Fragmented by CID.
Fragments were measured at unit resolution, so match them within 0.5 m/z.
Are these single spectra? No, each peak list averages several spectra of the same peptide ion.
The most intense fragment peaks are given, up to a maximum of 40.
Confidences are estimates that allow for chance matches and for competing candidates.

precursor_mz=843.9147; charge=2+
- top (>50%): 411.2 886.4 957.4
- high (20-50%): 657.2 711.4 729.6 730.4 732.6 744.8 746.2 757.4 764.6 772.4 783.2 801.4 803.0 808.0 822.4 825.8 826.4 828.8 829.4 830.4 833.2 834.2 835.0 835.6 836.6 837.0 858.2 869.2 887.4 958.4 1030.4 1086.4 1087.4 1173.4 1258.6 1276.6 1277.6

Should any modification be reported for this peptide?
Nope.

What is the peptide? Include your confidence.
VVIDSSEAGGDFVTYK [99%]

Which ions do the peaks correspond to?
411.2 (y3) | 657.2 (y5) | 772.4 (y6) | 829.4 (y7) | 886.4 (y8) | 957.4 (y9) | 1086.4 (y10) | 1173.4 (y11) | 744.8 (y14^2) | 801.4 (b8) | 1030.4 (b11) | 1276.6 (b13) | 1258.6 (b13-H2O) | 835.0 (precursor-H2O^2) | 830.4 (y7 isotope) | 887.4 (y8 isotope) | 958.4 (y9 isotope) | 1277.6 (b13 isotope)

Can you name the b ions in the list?
b8, b11 and b13.

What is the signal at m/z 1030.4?
m/z: 1030.4 | Ion: b11 | Description: the first 11 residues (VVIDSSEAGGD), charge 1+